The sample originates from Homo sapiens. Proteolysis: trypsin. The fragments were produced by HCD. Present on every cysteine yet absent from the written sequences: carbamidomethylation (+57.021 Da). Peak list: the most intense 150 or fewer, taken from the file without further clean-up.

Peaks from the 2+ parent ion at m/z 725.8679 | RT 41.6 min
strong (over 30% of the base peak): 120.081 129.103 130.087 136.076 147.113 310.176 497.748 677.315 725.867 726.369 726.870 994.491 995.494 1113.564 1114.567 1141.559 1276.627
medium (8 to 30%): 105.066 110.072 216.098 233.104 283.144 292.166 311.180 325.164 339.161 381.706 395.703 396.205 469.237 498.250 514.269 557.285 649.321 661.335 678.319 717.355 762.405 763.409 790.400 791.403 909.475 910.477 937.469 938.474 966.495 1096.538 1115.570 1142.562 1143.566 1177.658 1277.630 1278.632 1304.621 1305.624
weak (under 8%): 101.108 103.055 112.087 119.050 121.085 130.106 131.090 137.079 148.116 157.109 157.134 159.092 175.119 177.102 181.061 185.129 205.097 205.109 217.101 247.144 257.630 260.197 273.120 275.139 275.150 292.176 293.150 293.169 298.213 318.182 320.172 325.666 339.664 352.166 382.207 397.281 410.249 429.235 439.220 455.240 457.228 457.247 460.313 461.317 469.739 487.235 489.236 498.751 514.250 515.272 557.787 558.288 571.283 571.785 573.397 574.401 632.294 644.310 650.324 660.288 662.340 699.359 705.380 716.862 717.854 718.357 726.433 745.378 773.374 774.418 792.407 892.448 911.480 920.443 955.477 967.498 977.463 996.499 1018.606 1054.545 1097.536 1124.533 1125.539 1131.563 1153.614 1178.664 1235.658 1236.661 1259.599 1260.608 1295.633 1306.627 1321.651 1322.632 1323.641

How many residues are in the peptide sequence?
Residues: 11.

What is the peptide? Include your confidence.
RYHGYIFGFYK
Match confidence: 0.99
Alternative assignments: none found

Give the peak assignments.
imm(K) = 101.108; imm(H) = 110.072; imm(R-NH3) = 112.087; imm(F) = 120.081; imm(F) isotope = 121.085; y1-H2O = 129.103; y1-NH3 = 130.087; y1-H2O isotope = 130.106; y1-NH3 isotope = 131.090; imm(Y) = 136.076; imm(Y) isotope = 137.079; y1 = 147.113; y1 isotope = 148.116; internal FG-CO = 177.102; internal FG = 205.097; y2-H2O = 292.166; a2 = 292.176; y2-NH3 = 293.150; y2-H2O isotope = 293.169; y2 = 310.176; y2 isotope = 311.180; internal IFG = 318.182; b2 = 320.172; b5^2+ = 339.161; b5^2+ isotope = 339.664; internal FGF = 352.166; b6^2+ = 395.703; b6^2+ isotope = 396.205; a3 = 429.235; b3-H2O = 439.220; b3 = 457.228; y3 = 457.247; b7^2+ = 469.237; b7^2+ isotope = 469.739; b8-NH3^2+ = 489.236; b8^2+ = 497.748; b8^2+ isotope = 498.250; b8^2+ 2nd isotope = 498.751; b4 = 514.250; y4 = 514.269; y4 isotope = 515.272; b9^2+ = 571.283; b9^2+ isotope = 571.785; y5-NH3 = 644.310; a5 = 649.321; a5 isotope = 650.324; b5-NH3 = 660.288; y5 = 661.335; y5 isotope = 662.340; b5 = 677.315; b5 isotope = 678.319; p-H2O^2+ = 716.862; p-NH3^2+ = 717.355; p-NH3^2+ isotope = 717.854; p-NH3^2+ 2nd isotope = 718.357; p^2+ = 725.867; p^2+ isotope = 726.369; p^2+ 2nd isotope = 726.870; a6 = 762.405; a6 isotope = 763.409; b6-NH3 = 773.374; y6 = 774.418; b6 = 790.400; b6 isotope = 791.403; b6 2nd isotope = 792.407; a7 = 909.475; a7 isotope = 910.477; a7 2nd isotope = 911.480; b7-NH3 = 920.443; b7 = 937.469; b7 isotope = 938.474; a8 = 966.495; a8 isotope = 967.498; b8-NH3 = 977.463; b8 = 994.491; b8 isotope = 995.494; b8 2nd isotope = 996.499; a9 = 1113.564; a9 isotope = 1114.567; a9 2nd isotope = 1115.570; b9-NH3 = 1124.533; b9-NH3 isotope = 1125.539; y9 = 1131.563; b9 = 1141.559; b9 isotope = 1142.562; b9 2nd isotope = 1143.566; a10 = 1276.627; a10 isotope = 1277.630; a10 2nd isotope = 1278.632; b10 = 1304.621; b10 isotope = 1305.624; b10 2nd isotope = 1306.627

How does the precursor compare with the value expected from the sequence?
The calculated m/z is 725.8670, so the error is +1.3 ppm.

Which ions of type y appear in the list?
y1, y2, y3, y4, y5, y6 and y9.

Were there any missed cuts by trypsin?
Yes, 1: after R1.